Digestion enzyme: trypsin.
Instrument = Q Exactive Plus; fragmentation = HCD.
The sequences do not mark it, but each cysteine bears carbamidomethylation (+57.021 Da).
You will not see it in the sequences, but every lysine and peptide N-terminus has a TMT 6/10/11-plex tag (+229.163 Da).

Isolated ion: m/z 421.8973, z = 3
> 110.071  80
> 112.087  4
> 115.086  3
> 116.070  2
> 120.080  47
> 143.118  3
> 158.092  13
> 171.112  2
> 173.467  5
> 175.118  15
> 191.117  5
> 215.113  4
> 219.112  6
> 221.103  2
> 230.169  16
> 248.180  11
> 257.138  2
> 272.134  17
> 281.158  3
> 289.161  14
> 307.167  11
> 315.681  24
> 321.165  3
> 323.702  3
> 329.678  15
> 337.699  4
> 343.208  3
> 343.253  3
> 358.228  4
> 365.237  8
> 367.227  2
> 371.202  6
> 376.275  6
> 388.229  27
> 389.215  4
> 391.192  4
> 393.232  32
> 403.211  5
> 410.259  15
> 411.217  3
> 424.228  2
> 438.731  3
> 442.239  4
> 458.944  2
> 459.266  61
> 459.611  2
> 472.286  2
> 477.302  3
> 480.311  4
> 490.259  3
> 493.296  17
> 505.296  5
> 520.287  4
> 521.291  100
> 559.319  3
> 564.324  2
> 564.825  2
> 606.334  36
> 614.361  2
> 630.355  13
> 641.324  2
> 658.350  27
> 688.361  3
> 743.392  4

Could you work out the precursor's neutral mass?
1262.670 Da; that is (m/z − 1.00728) times 3.

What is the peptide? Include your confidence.
YQHFAVGGR
ID confidence: secure, 99%
Other possibilities: none

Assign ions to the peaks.
175.12 [y(1)], 289.16 [y(3)], 388.23 [y(4)], 459.27 [y(5)], 606.33 [y(6)], 743.39 [y(7)], 393.23 [b(1)], 521.29 [b(2)], 658.35 [b(3)], 329.68 [b(3)++], 403.21 [b(4)++], 438.73 [b(5)++], 158.09 [y(1)-NH3], 215.11 [y(2)-NH3], 272.13 [y(3)-NH3], 371.20 [y(4)-NH3], 442.24 [y(5)-NH3], 641.32 [b(3)-NH3], 321.17 [b(3)-NH3++], 365.24 [a(1)], 493.30 [a(2)], 630.36 [a(3)], 143.12 [int AV-CO], 171.11 [int AV], 191.12 [int FA-CO], 219.11 [int FA], 110.07 [imm. H], 112.09 [imm. R-NH3], 120.08 [imm. F], 230.17 [whole tag]

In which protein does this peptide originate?
Uracil catabolism protein (CTHT_0027580, G0S764, Chaetomium thermophilum), residues 153 to 161.